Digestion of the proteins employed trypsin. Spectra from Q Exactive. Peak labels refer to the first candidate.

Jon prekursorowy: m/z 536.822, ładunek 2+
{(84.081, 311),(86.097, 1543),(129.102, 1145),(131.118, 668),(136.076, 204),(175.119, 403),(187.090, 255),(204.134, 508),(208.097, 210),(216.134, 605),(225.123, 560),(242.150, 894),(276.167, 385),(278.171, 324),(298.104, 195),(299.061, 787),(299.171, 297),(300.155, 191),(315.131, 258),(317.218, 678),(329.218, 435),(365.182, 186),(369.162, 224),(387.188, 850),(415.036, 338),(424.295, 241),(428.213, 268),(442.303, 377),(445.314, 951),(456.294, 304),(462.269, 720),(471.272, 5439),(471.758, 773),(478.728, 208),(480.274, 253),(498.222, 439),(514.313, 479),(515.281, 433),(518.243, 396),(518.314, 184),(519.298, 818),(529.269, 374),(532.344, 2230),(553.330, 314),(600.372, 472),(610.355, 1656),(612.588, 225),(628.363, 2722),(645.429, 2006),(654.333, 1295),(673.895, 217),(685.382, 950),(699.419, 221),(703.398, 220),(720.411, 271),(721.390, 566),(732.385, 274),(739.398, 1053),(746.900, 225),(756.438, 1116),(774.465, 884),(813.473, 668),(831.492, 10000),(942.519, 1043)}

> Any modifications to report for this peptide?
No, none to report.

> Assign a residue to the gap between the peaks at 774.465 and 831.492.
Here the gap is 57.027, a match for glycine (G) with its residue mass of 57.021.

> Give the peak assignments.
204.134  y2
317.218  y3
445.314  y4
532.344  y5
645.429  y6
774.465  y7
831.492  y8
480.274  y9++
242.150  b2
299.171  b3
428.213  b4
129.102  y1-H2O
942.519  y9-NH3
471.272  y9-H2O++
225.123  b2-NH3
739.398  b7-NH3
216.134  SK internal
300.155  GEL internal
315.131  QGE internal
329.218  LSK internal
387.188  GELS internal
442.303  LSKL internal
84.081  immonium K-NH3
86.097  immonium L/I

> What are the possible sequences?
IQGELSKLGK, probability 0.99

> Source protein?
Caveolae-associated protein 1 (Cavin1, O54724), residues 91 to 100.

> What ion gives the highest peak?
Identity of m/z 831.492: y8 - the last 8 residues (GELSKLGK), charge 1+.

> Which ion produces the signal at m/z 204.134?
m/z 204.134 is y2: the last 2 residues (GK), charge 1+.